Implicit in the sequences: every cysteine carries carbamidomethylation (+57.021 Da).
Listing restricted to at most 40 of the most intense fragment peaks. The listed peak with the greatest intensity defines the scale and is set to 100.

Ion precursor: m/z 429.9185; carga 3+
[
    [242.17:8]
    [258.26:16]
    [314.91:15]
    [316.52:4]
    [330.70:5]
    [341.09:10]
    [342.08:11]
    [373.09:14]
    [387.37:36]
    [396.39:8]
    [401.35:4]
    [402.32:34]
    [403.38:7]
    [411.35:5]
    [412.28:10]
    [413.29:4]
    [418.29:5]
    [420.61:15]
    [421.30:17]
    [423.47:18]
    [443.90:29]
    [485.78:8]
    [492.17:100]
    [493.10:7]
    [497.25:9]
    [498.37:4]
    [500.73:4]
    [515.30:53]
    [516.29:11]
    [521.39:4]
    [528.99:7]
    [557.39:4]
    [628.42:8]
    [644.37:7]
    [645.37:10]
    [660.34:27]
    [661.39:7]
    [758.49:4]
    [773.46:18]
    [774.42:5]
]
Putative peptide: KPDGVYILNLR [near certain, 99%]
Molecular formula: C59H98N16O16; Theoretical neutral mass: 1286.7347 Da; Error: -0.8 ppm; Intensity explained: 52%; Bond coverage: 7 of 10; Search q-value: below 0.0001; Stretches of unproven order: K1-D3, G4-V5
Peak labels:
[
    [242.17:8] [?]
    [258.26:16] [y4++]
    [314.91:15] [y5++]
    [316.52:4] [?]
    [330.70:5] [b6++]
    [341.09:10] [b3+]
    [342.08:11] [?]
    [373.09:14] [?]
    [387.37:36] [b7++]
    [396.39:8] [y6++]
    [401.35:4] [?]
    [402.32:34] [y3+]
    [403.38:7] [y3+ isotope]
    [411.35:5] [?]
    [412.28:10] [?]
    [413.29:4] [?]
    [418.29:5] [?]
    [420.61:15] [?]
    [421.30:17] [?]
    [423.47:18] [?]
    [443.90:29] [b8++]
    [485.78:8] [?]
    [492.17:100] [?]
    [493.10:7] [?]
    [497.25:9] [b5+]
    [498.37:4] [?]
    [500.73:4] [b9++]
    [515.30:53] [y4+]
    [516.29:11] [y4+ isotope]
    [521.39:4] [?]
    [528.99:7] [?]
    [557.39:4] [b10++]
    [628.42:8] [y5+]
    [644.37:7] [?]
    [645.37:10] [?]
    [660.34:27] [b6+]
    [661.39:7] [b6+ isotope]
    [758.49:4] [?]
    [773.46:18] [b7+]
    [774.42:5] [?]
]

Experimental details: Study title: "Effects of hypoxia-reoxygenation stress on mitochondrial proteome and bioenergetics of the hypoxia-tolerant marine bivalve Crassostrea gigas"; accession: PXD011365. The sample was obtained from Magallana gigas. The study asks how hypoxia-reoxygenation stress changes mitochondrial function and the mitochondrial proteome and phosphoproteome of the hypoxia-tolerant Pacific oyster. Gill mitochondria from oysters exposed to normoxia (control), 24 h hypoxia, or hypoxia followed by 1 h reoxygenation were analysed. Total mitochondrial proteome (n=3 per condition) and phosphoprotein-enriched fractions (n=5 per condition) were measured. Sample conditions: material: gill mitochondria; extract: phosphoprotein-enriched mitochondrial proteins. The proteins had been digested by trypsin. MS2 resolution: low (0.5 m/z tolerance).